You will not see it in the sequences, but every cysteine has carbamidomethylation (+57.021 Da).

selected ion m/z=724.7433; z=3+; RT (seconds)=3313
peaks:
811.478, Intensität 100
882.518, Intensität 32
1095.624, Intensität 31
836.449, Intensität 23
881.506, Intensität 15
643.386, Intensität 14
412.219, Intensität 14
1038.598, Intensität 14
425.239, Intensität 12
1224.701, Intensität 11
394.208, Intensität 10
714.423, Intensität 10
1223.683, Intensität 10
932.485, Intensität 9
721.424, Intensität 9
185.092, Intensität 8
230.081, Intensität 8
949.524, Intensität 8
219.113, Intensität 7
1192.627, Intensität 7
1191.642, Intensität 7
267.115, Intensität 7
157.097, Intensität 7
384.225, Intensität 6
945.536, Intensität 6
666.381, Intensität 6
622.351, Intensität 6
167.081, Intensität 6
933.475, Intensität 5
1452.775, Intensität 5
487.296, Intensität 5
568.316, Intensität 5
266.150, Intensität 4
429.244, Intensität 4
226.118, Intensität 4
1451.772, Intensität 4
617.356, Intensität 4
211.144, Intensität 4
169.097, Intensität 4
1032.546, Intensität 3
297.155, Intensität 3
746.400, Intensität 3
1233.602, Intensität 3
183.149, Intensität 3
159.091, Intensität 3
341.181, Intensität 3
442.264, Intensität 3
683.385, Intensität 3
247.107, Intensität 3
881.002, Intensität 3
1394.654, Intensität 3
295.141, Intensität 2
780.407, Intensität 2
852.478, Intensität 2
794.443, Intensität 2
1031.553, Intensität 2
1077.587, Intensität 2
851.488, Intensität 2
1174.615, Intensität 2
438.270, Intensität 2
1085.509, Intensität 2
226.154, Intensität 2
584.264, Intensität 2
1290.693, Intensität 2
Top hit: PSVGAPLVDIQGGVAPAGVSRPK - near certain, 99%
Elemental formula: C96H162N28O29
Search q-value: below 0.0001
From protein: Alpha-1,4 glucan phosphorylase (SMACR_09126, A0A8S8ZGG3)
Taxon: Sordaria macrospora
Measured neutral mass: 2171.208 Da
Order not fixed by the main ion series: P1-S2, V3-G4, P6-L7, G18-V19, S20-K23
Fragment matches: 487.296 (y4), 643.386 (y6 +GV), 714.423 (y7 +A), 811.478 (y8 +P), 882.518 (y9 +A), 1038.598 (y11 +GV), 1095.624 (y12 +G), 1223.683 (y13 +Q), 1451.772 (y15 +DI), 881.002 (y18^2+ +PLV), 185.092 (b2 +PS), 341.181 (b4 +VG), 412.219 (b5 +A), 622.351 (b7 +PL), 721.424 (b8 +V), 836.449 (b9 +D), 949.524 (b10 +I), 1077.587 (b11 +Q), 1191.642 (b13 +GG), 1290.693 (b14 +V), 226.154 (y2-H2O), 794.443 (y8-NH3), 167.081 (b2-H2O), 266.150 (b3-H2O), 394.208 (b5-H2O), 1174.615 (b13-NH3), 157.097 (a2), 384.225 (a5), 169.097 (int. AP), 183.149 (int. PL-CO), 211.144 (int. PL), 226.118 (int. GAP), 297.155 (int. APAG), 425.239 (int. PLVD), 568.316 (int. PAGVSR), 666.381 (int. PLVDIQ), 1452.775 (y15 iso1)

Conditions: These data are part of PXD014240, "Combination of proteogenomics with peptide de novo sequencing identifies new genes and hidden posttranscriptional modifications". Sample origin: Sordaria macrospora. The proteins were cleaved with trypsin.